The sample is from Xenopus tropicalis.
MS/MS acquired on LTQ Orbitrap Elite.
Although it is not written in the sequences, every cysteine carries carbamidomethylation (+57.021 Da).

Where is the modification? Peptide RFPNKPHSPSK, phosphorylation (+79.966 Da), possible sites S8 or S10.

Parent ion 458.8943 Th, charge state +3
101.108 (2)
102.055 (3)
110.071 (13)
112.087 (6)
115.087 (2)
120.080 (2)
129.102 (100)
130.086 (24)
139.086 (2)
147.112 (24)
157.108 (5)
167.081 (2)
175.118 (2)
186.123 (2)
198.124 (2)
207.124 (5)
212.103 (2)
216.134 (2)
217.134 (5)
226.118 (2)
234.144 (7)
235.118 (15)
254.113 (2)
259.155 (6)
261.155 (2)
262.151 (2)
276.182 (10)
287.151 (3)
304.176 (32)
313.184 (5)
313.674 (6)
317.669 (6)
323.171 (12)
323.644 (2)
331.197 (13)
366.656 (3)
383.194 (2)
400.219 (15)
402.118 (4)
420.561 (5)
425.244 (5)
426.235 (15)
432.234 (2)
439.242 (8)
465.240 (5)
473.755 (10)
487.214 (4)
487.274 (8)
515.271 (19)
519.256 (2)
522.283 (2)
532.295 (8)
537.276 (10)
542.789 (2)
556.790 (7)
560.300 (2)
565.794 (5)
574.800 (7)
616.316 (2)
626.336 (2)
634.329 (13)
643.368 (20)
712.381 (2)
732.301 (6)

S8 fits y2 at 234.144 and y3 at 331.197; the alternative, S10, fails to. Site: S8. Peptide: RFPNKPHS(+79.97)PSK.

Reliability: very strong, 99%
Marked peaks: 129.102: y1-H2O, 304.176: b2, 147.112: y1, 130.086: y1-NH3, 643.368: b5, 515.271: b4, 426.235: parent-H3PO4(3+), 235.118: internal PH, 400.219: y4-H3PO4, 331.197: y3, 110.071: immonium H, 634.329: y6-H3PO4, 473.755: b8-H3PO4(2+), 276.182: a2, 537.276: y5-H3PO4, 487.274: a4, 439.242: b7(2+), 234.144: y2, 313.674: b5-NH3(2+), 317.669: y6-H3PO4(2+), 732.301: y6, 112.087: immonium R-NH3, 565.794: b10-H3PO4(2+), 207.124: internal PH-CO, 313.184: y3-H2O, 402.118: internal PHS(+79.97), 287.151: b2-NH3, 366.656: y6(2+), 212.103: internal PN, 626.336: b5-NH3, 120.080: immonium F, 216.134: y2-H2O, 522.283: b9-H3PO4(2+), 101.108: immonium K